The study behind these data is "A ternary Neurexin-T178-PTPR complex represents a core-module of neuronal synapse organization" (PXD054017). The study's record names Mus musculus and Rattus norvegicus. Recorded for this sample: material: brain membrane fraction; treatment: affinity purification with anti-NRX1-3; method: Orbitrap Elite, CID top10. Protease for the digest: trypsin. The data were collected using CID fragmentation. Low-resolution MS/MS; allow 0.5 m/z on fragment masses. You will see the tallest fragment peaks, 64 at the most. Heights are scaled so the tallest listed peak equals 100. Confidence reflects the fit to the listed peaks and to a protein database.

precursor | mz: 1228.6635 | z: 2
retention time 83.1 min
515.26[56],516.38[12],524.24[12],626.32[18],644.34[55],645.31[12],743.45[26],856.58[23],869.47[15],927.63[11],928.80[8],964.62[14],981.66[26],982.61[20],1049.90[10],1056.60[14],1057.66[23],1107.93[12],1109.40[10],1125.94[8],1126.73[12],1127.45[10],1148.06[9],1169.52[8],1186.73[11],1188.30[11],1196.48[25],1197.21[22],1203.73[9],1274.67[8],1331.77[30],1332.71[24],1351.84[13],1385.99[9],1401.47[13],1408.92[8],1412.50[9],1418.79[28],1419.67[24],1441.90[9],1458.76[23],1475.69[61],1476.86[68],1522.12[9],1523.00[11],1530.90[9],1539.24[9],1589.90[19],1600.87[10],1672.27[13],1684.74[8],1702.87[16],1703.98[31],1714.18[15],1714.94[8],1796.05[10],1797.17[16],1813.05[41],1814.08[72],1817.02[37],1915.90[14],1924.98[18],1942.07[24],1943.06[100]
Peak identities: 515.26 y5 | 644.34 y6 | 743.45 y7 | 856.58 y8 | 927.63 y9 | 1056.60 y10 | 1203.73 y11 | 1274.67 y12 | 1331.77 y13 | 1418.79 y14 | 1475.69 y15 | 1702.87 y17 | 1107.93 y22 2+ | 981.66 b10 | 1600.87 b17 | 1813.05 b19 | 1942.07 b20 | 626.32 y6-H2O | 1186.73 y11-NH3 | 1458.76 y15-NH3 | 524.24 b6-H2O | 964.62 b10-NH3 | 1796.05 b19-NH3 | 1924.98 b20-NH3 | 516.38 y5 isotope | 645.31 y6 isotope | 928.80 y9 isotope | 982.61 b10 isotope | 1332.71 y13 isotope | 1419.67 y14 isotope | 1476.86 y15 isotope
Suggested sequence: NGAVSLVINLGSGAFEALVEPVN[+0.9840]GK
Confidence: high
Lower-ranked matches: none in contention
Modifications: deamidation on N23
Formula: C109H178N28O36
Theoretical neutral mass: 2455.2959 Da
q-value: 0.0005
Order not fixed by the main ion series: N1-A3, V4-I8, N9-L10, P21-K25